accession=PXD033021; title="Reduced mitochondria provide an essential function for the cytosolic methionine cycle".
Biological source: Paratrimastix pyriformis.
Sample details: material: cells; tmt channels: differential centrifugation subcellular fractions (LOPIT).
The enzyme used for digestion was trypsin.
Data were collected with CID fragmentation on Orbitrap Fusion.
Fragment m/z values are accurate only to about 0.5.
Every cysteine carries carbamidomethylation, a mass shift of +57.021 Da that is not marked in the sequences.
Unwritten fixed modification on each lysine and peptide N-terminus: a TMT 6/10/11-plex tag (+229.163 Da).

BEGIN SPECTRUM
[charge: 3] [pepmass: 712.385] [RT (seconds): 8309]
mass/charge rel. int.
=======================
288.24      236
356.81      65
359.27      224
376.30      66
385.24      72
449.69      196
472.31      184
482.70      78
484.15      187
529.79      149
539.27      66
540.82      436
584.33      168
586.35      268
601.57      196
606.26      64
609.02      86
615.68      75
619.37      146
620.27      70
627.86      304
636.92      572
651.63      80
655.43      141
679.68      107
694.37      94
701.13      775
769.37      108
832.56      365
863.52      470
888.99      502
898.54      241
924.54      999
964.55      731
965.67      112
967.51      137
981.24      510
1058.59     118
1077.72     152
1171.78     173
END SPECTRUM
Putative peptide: IIQAGGECITFDQ[+0.9840]LALR
Est. probability: 99%
Mods: deamidation on Q13 | Calculated monoisotopic mass: 2134.1295 Da | Bond coverage: 12 of 16 | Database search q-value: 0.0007 | Protein: 60S ribosomal protein L18-2 (PAPYR_6502, A0ABQ8UIS3) | Taxon: Paratrimastix pyriformis
Fragment matches: 924.54 (b15++), 964.55 (y8+), 636.92 (b10++), 981.24 (b16++), 888.99 (b14++), 863.52 (y7+), 832.56 (b13++), 627.86 (b10-H2O++), 586.35 (b9++), 898.54 (b7+), 288.24 (y2+), 359.27 (y3+), 601.57 (y5+), 472.31 (y4+), 1171.78 (b9+), 584.33 (b3+ or y5-NH3+), 1077.72 (y9+), 529.79 (b8++), 619.37 (y10++), 655.43 (b4+), 1058.59 (b8+), 965.67 (y8+ iso1), 769.37 (b6+), 482.70 (y8++), 385.24 (b6++), 539.27 (y9++), 356.81 (b5++)